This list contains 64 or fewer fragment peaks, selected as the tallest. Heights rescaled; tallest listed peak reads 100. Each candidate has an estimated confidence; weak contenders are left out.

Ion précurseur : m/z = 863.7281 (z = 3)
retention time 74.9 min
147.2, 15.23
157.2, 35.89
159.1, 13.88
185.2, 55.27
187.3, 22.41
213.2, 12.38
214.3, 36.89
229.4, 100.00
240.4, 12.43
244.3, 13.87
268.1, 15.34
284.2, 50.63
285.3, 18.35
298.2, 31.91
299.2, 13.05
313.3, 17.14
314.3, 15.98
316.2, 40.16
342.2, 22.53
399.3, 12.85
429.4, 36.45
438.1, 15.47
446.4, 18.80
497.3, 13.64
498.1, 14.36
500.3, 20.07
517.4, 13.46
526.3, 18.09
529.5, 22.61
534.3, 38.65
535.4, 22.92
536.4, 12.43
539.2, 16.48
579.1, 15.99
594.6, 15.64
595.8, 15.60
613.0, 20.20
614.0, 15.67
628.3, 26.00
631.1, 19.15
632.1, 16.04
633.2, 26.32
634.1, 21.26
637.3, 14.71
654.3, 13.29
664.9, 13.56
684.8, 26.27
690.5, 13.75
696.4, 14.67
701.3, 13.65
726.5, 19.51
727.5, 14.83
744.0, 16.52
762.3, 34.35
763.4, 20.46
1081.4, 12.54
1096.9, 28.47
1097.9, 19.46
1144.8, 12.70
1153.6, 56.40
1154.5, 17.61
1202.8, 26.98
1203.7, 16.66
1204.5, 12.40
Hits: unassigned

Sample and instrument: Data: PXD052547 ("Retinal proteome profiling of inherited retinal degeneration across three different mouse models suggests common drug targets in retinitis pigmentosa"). The sample was taken from Mus musculus. Recorded for this sample: material: retina; genotype: RhoP23H/WT heterozygous; health: retinitis pigmentosa model (autosomal dominant). The protease here was trypsin. The instrument was Orbitrap Fusion Lumos, and the fragmentation method was HCD. Fragment tolerance: 0.5 m/z.